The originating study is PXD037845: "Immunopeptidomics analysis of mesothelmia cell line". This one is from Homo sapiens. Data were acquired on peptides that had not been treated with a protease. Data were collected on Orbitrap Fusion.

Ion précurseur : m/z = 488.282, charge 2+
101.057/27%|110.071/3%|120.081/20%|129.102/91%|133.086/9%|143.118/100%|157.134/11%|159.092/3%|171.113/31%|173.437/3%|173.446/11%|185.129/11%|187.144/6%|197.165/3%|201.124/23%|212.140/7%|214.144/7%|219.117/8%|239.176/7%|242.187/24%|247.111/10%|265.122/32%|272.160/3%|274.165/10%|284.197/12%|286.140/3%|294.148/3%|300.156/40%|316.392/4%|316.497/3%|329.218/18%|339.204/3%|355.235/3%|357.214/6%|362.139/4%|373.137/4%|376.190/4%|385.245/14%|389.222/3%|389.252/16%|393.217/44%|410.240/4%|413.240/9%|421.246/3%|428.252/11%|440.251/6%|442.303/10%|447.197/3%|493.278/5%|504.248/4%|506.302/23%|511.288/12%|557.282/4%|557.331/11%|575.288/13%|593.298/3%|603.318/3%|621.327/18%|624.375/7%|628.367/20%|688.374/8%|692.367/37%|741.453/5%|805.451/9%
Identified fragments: 265.12 y2 +M[+15.9949]V, 393.22 y3 +K, 506.30 y4 +I, 621.33 y5 +D, 692.37 y6 +A, 805.45 y7 +I, 171.11 b2 +GI, 284.20 b3 +I, 355.24 b4 +A, 201.12 y2-CH4SO, 247.11 y2-H2O, 329.22 y3-CH4SO, 376.19 y3-NH3, 442.30 y4-CH4SO, 557.33 y5-CH4SO, 603.32 y5-H2O, 628.37 y6-CH4SO, 741.45 y7-CH4SO, 143.12 a2, 300.16 int. IAD, 357.21 int. DIK, 389.22 int. IKM[+15.9949], 413.24 int. IIAD, 428.25 int. ADIK, 504.25 int. DIKM[+15.9949]
Suggested sequence: GIIADIKM[+15.9949]V
Conf.: 99%
Calculated mass: 974.5471 Da | Matched intensity: 56% | Bonds covered: 6 of 8 | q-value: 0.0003 | Protein match: SH3 domain-binding protein 5 (SH3BP5, O60239) | Protein positions: 444-452 | Order not fixed by the main ion series: G1-I2, M8-V9